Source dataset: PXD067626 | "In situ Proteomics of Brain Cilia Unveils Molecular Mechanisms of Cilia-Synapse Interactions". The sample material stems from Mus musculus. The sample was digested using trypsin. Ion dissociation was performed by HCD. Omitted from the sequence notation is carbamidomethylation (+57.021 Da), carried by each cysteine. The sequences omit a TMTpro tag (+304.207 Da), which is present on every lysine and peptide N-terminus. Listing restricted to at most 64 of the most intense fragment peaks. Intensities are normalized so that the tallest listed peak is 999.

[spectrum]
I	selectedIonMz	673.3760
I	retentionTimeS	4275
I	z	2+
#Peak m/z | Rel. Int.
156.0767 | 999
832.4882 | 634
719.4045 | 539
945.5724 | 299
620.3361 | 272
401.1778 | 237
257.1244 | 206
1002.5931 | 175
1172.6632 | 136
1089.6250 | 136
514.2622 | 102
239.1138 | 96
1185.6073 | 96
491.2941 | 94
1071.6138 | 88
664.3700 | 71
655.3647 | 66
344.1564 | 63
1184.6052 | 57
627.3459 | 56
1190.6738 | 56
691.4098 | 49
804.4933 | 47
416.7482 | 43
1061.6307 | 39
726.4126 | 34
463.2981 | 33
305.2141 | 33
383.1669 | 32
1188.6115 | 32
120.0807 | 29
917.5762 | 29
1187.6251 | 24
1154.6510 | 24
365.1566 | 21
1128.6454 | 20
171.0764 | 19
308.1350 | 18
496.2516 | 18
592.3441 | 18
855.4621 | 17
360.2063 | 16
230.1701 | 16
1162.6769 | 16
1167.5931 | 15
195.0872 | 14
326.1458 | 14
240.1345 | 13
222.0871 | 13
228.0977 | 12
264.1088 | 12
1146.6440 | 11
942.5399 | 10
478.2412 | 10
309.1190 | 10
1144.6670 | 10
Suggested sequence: WEVLIGSTH
Chance of being right: 0.99
Formula: C56[13C]7H97N13[15N]2O17; Monoisotopic mass: 1344.7362 Da; Cleavages seen: 8 of 8; Measured neutral mass: 1344.737 Da; Order not shown by the fragments: none
Ion assignments:
m/z 156.0767: y1
m/z 239.1138: y2-H2O
m/z 257.1244: y2
m/z 305.2141: whole tag
m/z 326.1458: y3-H2O
m/z 344.1564: y3
m/z 383.1669: y4-H2O
m/z 401.1778: y4
m/z 463.2981: a1
m/z 491.2941: b1
m/z 496.2516: y5-H2O
m/z 514.2622: y5
m/z 592.3441: a2
m/z 620.3361: b2
m/z 627.3459: y6
m/z 664.3700: precursor-H2O^2
m/z 691.4098: a3
m/z 719.4045: b3
m/z 726.4126: y7
m/z 804.4933: a4
m/z 832.4882: b4
m/z 855.4621: y8
m/z 917.5762: a5
m/z 945.5724: b5
m/z 1002.5931: b6
m/z 1061.6307: a7
m/z 1071.6138: b7-H2O
m/z 1089.6250: b7
m/z 1162.6769: a8
m/z 1172.6632: b8-H2O
m/z 1190.6738: b8